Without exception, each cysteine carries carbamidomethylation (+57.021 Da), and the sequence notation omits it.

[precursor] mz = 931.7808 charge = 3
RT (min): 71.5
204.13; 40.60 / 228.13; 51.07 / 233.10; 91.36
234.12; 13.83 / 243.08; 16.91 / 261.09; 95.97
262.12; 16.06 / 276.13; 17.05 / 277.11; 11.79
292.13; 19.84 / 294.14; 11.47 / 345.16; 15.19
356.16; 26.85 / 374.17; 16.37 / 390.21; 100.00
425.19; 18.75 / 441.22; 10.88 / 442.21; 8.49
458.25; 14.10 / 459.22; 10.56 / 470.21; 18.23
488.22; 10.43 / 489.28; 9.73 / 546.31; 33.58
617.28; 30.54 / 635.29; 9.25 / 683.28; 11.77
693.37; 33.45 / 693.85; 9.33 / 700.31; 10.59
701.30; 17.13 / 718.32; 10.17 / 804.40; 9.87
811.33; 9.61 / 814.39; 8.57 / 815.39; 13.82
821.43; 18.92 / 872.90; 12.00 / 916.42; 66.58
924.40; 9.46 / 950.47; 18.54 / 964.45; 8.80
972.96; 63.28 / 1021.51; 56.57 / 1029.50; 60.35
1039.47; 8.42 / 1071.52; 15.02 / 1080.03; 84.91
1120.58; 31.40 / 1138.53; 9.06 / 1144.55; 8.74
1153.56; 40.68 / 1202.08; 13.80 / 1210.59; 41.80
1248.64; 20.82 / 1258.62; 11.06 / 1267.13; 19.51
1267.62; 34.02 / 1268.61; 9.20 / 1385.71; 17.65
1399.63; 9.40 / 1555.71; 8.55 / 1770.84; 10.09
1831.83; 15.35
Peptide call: EMLNFTLLSDEDHQVAEQFGVWGK
Est. probability: 99%
Alternative assignments: -
Formula: C125H185N31O40S
Precursor error: +3.2 ppm
Matched intensity: 83%
Cleavages seen: 20 of 23
Precursor neutral mass: 2792.321 Da
Fragment matches: 204.13 y2, 228.13 int LN, 233.10 a2, 234.12 int NF-CO, 243.08 b2-H2O, 261.09 b2, 262.12 int NF, 276.13 int QF, 356.16 b3-H2O, 374.17 b3, 390.21 y3, 470.21 b4-H2O, 488.22 b4, 489.28 y4, 546.31 y5, 617.28 b5-H2O, 635.29 b5, 693.37 y6, 718.32 b6-H2O, 804.40 y7-NH3, 815.39 y14++, 821.43 y7, 872.90 y15++, 916.42 y16++, 950.47 y8, 964.45 y17-NH3++, 972.96 y17++, 1021.51 y9, 1029.50 y18++, 1071.52 y19-NH3++, 1080.03 y19++, 1120.58 y10, 1153.56 y20++, 1202.08 y21-NH3++, 1210.59 y21++, 1248.64 y11, 1258.62 y22-NH3++, 1267.13 y22++, 1267.62 y22++ iso1, 1385.71 y12, 1831.83 y16

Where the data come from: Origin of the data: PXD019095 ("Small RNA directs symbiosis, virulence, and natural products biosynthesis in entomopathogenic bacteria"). Sample origin: Photorhabdus laumondii. Enzymatic digestion was performed using trypsin. The spectra were recorded on Q Exactive.